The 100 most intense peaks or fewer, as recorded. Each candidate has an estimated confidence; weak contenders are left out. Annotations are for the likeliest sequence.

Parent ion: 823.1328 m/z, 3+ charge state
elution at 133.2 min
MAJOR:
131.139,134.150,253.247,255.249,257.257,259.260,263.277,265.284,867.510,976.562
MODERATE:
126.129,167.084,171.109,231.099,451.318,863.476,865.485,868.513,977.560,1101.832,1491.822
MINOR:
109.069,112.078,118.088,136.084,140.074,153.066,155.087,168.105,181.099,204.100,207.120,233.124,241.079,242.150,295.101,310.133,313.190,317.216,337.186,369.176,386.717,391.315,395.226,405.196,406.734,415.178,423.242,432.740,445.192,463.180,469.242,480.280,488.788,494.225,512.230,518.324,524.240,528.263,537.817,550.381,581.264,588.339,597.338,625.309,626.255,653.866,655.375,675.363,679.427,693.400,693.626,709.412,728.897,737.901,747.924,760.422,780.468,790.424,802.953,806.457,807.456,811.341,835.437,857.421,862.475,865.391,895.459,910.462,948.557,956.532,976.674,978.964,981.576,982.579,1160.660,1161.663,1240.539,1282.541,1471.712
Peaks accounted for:
ion	m/z
y1 +K[TMTpro]	451.318
y2 +V	550.381
y3 +E	679.427
y4 +T	780.468
y5 +S	867.510
y11	1491.822
y12^2+ +I	802.953
b5	806.457
b6 +G	863.476
b7 +I	976.562
b9 +PS	1160.660
y8-17^2+	597.338
y11-17^2+	737.901
b3-18	588.339
b4-18	675.363
int. IPSP	395.226
int. SPTE	415.178
int. PSPTE	512.230
int. PTEIS	528.263
reporter	126.129
reporter	131.139
reporter	134.150
y5 iso1	868.513
b7 iso1	977.560
b9 iso1	1161.663
Putative IDs: {"[TMTpro]-AETSLGIPSPTEISTEVK[TMTpro]": "99%"}
Mods: a TMTpro tag on the N-terminus and a TMTpro tag on K18; Theoretical neutral mass: 2466.3714 Da; Precursor neutral mass: 2466.377 Da; Residues the ladder does not order: A1-L5, P8-S9, P10-I13

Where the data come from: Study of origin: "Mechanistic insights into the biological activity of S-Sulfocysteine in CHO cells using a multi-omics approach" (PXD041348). The specimen is from Cricetulus griseus. Sample details: run type: fraction series; strain: CHO-K1 GS; material: cells; extract: tryptic peptides, high pH reversed-phase fraction; fraction: fraction 2. Proteolytic enzyme: trypsin. Instrument of acquisition: timsTOF Pro.